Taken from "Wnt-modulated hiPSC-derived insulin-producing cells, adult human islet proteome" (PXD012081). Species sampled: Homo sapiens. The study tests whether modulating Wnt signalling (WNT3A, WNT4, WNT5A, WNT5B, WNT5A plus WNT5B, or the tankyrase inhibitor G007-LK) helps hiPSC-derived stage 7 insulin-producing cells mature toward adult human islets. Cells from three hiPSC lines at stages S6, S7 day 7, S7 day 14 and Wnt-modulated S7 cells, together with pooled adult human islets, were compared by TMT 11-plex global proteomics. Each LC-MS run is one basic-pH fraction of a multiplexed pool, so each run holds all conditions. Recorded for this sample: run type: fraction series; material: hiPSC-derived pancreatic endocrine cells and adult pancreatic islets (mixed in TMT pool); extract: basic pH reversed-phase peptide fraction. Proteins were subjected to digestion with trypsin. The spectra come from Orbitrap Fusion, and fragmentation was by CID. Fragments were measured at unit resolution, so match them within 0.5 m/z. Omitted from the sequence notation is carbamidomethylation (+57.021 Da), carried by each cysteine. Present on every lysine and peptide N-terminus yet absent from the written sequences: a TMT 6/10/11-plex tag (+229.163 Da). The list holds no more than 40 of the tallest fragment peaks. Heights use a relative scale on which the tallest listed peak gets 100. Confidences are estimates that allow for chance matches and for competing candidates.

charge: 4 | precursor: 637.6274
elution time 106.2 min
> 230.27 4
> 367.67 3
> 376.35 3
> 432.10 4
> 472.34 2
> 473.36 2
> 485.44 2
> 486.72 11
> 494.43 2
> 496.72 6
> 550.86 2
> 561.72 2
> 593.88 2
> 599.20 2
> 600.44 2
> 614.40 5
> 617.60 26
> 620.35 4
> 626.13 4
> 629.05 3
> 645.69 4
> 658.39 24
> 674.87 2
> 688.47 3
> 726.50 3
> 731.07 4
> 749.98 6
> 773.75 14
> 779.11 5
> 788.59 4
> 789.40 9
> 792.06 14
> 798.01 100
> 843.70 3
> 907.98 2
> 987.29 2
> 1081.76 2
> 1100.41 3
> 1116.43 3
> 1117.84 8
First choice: AALEKPMDLEEEKK
Assignment confidence: 99%
Explained intensity: 23% | Source protein: Calmegin (CLGN, O14967) | Location: 528-541 | Species: Homo sapiens | Observed mass: 2546.480 Da
Peaks accounted for: [(376.35, "y1"), (485.44, "b3"), (486.72, "b5^2"), (614.40, "b4"), (617.60, "y6^2"), (674.87, "y7^2"), (779.11, "b10^2"), (789.40, "y9^2"), (843.70, "b11^2"), (907.98, "b12^2")]